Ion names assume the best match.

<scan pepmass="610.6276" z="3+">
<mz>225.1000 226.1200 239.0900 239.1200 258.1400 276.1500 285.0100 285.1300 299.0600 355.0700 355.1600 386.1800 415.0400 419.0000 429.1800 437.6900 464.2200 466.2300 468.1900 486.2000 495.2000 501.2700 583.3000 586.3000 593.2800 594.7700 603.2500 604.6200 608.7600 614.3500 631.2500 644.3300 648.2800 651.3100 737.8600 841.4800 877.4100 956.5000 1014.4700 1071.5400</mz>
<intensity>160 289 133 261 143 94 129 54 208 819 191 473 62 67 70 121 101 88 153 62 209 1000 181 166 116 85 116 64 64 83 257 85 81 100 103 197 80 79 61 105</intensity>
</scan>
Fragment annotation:
| m/z | ion |
|---|---|
| 276.1500 | y2 |
| 501.2700 | y4 |
| 614.3500 | y5 |
| 841.4800 | y8 |
| 956.5000 | y9 |
| 1071.5400 | y10 |
| 225.1000 | b2 |
| 468.1900 | b4 |
| 631.2500 | b5 |
| 437.6900 | b7++ |
| 495.2000 | b8++ |
| 608.7600 | b11++ |
| 258.1400 | y2-H2O |
| 429.1800 | b7-NH3++ |
| 486.2000 | b8-H2O++ |
| 603.2500 | a5 |
| 604.6200 | prec-H2O+++ |
| 226.1200 | PQ internal |
| 355.1600 | PQE internal |
Plausible peptides:
  HSENYKDN[Deamidated]GGLIPQEK - 99%
Mods: deamidation on N8; Elemental formula: C78H120N22O29; Calculated monoisotopic mass: 1828.8592 Da; Mass error: +1.0 ppm; Explained intensity: 50%; Bonds covered: 9 of 15; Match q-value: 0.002

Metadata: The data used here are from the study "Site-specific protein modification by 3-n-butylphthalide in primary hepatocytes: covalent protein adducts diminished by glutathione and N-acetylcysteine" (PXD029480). Derived from Rattus norvegicus. Enzyme: trypsin. Instrument: Q Exactive HF-X.